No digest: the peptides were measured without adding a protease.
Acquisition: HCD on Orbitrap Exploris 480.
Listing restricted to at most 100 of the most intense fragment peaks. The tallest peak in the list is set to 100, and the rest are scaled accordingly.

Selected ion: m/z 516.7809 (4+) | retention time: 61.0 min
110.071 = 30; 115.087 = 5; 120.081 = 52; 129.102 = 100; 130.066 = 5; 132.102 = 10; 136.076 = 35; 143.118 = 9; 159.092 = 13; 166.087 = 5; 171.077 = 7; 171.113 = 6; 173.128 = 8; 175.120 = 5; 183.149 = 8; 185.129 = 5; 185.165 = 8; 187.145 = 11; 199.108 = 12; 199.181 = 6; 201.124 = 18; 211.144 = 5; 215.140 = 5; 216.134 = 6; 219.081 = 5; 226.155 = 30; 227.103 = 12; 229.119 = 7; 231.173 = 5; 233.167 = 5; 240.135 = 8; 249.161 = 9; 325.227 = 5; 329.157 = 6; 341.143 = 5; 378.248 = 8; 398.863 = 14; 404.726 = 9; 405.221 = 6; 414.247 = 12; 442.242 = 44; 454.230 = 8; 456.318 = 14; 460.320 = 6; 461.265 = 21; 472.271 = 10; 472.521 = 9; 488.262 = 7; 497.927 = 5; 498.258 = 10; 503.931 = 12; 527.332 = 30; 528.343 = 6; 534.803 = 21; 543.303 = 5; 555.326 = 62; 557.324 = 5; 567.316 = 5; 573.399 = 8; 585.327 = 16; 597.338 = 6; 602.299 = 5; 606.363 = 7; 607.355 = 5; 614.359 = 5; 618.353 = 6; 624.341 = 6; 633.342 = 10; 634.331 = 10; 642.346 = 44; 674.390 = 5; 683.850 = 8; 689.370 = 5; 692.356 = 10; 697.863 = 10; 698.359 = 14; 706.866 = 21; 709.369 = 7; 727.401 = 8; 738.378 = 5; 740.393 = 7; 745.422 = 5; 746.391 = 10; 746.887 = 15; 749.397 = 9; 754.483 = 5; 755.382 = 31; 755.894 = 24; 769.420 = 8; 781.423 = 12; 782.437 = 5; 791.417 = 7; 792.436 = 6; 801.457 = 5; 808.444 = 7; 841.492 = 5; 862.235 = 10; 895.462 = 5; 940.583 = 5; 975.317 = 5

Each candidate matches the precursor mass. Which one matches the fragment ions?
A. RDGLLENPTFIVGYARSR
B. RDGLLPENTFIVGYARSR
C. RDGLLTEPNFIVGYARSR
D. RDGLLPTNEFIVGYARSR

B, peptide RDGLLPENTFIVGYARSR. Matched b and y ion counts: 13 for A, 15 for B, 11 for C and 12 for D.

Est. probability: 99%
Identified fragments:
- 120.081: imm F
- 136.076: imm Y
- 143.118: GL-CO internal
- 171.113: GL internal
- 175.120: y1
- 183.149: LP-CO internal
- 199.108: PE-CO internal
- 211.144: LP internal
- 227.103: PE internal
- 329.157: b3
- 404.726: y7++
- 414.247: a4
- 442.242: b4
- 454.230: LPEN internal
- 461.265: y8++
- 503.931: y13+++
- 527.332: a5
- 534.803: y9++
- 555.326: b5
- 585.327: y10++
- 633.342: y11-H2O++
- 642.346: y11++
- 692.356: y6-NH3
- 698.359: b13-NH3++
- 706.866: y12++
- 709.369: y6
- 746.391: y13-H2O++
- 746.887: y13-NH3++
- 781.423: b7
- 791.417: y7-NH3
- 808.444: y7
- 895.462: b8